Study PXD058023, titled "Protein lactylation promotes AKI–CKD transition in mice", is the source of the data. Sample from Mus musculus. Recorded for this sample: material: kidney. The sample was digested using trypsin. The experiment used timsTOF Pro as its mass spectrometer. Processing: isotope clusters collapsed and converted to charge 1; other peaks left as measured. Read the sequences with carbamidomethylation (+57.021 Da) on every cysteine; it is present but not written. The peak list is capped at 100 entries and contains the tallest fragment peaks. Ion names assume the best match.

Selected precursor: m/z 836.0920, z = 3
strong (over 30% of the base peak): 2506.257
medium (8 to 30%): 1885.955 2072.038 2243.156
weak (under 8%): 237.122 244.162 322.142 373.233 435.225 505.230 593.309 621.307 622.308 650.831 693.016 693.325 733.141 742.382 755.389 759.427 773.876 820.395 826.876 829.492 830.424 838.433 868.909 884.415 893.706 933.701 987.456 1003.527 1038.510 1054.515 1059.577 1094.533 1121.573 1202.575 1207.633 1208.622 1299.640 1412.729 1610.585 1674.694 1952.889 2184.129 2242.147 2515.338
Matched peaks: 237.122 a2, 244.162 y2, 322.142 b3, 435.225 b4, 593.309 a5, 621.307 b5, 829.492 y8, 830.424 precursor-NH3+++, 1094.533 b8, 1121.573 y19++, 1202.575 y11, 1207.633 b9, 1299.640 y12, 1412.729 y13, 1885.955 y16, 2072.038 y17, 2242.147 y19, 2506.257 precursor
Sequence: TYGLWK[+86.0368]CVLPEEDSGELAKPK 40%; or something unlisted 60%